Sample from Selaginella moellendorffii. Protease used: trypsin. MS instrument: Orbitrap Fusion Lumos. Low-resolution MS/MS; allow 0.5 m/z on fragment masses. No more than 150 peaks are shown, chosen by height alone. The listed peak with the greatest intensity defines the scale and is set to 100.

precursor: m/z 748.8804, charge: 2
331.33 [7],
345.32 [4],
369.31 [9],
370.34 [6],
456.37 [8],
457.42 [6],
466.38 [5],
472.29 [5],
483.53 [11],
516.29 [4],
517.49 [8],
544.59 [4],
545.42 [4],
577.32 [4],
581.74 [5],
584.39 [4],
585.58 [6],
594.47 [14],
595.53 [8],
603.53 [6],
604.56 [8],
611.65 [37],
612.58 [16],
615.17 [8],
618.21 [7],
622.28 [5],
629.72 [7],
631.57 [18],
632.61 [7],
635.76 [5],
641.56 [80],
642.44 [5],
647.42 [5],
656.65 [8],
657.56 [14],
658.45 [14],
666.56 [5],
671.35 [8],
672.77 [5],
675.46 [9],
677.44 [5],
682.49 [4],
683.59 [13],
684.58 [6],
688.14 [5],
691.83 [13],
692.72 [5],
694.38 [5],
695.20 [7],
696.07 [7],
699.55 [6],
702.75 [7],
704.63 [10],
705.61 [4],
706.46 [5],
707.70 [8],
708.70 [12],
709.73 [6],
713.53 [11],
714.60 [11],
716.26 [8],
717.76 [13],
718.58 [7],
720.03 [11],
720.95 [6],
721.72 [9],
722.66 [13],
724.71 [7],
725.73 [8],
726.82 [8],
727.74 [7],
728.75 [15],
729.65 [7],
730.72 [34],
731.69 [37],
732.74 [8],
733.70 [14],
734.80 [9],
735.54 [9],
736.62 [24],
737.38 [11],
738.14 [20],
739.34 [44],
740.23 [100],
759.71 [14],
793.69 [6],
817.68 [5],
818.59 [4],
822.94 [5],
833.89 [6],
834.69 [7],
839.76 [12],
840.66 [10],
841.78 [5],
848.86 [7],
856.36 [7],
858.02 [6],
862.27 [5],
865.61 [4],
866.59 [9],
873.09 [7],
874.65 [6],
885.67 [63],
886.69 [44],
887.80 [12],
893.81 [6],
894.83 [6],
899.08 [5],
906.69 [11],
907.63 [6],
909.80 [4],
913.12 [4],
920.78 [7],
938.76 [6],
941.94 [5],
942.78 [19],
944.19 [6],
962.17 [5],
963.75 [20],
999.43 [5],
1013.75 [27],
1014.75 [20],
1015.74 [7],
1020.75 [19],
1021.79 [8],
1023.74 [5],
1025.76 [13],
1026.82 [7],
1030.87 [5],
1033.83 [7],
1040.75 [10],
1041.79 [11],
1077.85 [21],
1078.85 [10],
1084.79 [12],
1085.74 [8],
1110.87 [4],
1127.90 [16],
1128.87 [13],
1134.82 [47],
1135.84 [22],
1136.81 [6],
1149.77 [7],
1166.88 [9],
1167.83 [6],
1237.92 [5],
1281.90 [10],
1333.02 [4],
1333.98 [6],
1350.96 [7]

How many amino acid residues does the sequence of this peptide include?
15 amino acid residues.

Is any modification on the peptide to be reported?
No, nothing to report.

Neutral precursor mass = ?
1495.746 Da [(m/z − 1.00728) × 2].

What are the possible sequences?
- NTFGGGGFQSNVALK [99%]

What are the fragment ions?
m/z 331.33: y(3) +ALK
m/z 544.59: y(5) +NV
m/z 631.57: y(6) +S
m/z 759.71: y(7) +Q
m/z 906.69: y(8) +F
m/z 963.75: y(9) +G
m/z 1020.75: y(10) +G
m/z 1077.85: y(11) +G
m/z 1134.82: y(12) +G
m/z 1281.90: y(13) +F
m/z 641.56: y(13)(2+)
m/z 866.59: b(9)
m/z 345.32: b(3)-18
m/z 1149.77: b(12)-17
m/z 740.23: parent-18(2+)
m/z 632.61: y(6)+i
m/z 907.63: y(8)+i
m/z 1021.79: y(10)+i
m/z 1078.85: y(11)+i
m/z 1135.84: y(12)+i

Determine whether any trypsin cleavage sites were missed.
None.

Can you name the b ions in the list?
b9.

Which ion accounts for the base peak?
Ion: parent-18(2+). m/z: 740.23. Corresponds to the whole peptide after loss of water.